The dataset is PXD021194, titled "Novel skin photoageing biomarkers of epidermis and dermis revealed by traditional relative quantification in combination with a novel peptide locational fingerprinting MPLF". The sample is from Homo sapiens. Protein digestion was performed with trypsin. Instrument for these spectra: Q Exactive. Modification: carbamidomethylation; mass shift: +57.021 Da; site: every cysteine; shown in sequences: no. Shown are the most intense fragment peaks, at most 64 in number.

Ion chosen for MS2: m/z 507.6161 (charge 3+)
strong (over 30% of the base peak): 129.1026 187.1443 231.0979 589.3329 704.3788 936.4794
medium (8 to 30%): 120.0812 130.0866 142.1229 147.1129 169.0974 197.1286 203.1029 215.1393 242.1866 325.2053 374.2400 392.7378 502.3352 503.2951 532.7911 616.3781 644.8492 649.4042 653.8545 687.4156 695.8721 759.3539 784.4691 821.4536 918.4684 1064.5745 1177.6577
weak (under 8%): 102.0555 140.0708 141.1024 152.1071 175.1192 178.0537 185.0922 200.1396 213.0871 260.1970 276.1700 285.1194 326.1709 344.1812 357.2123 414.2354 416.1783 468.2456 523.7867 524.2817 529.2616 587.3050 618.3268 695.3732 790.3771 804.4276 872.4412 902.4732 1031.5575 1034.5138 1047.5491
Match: ITEIKDGDFKNLK
Est. probability: 0.99
Alternatives: none
Modifications: none | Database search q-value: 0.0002 | Protein: Decorin (DCN, P07585) | Location: 93-105
Fragment annotation:
102.0555 → E immonium
120.0812 → F immonium
129.1026 → y1-H2O
130.0866 → y1-NH3
147.1129 → y1
187.1443 → a2
197.1286 → b2-H2O
203.1029 → int. TE-CO
213.0871 → int. TE-H2O
215.1393 → b2
231.0979 → int. TE
242.1866 → y2-H2O
260.1970 → y2
276.1700 → int. FK
325.2053 → y5²⁺
326.1709 → b3-H2O
344.1812 → b3
357.2123 → y3-NH3
374.2400 → y3
414.2354 → int. IKDG
416.1783 → int. KDGD
502.3352 → y4
503.2951 → int. FKNL
523.7867 → y9-H2O²⁺
524.2817 → y9-NH3²⁺
532.7911 → y9²⁺
589.3329 → y10²⁺
644.8492 → y11-H2O²⁺
649.4042 → y5
653.8545 → y11²⁺
695.3732 → y12-H2O²⁺
695.8721 → y12-H2O²⁺ M+1
704.3788 → y12²⁺
804.4276 → y7-NH3
821.4536 → y7
872.4412 → b8
918.4684 → y8-H2O
936.4794 → y8
1047.5491 → y9-NH3
1064.5745 → y9
1177.6577 → y10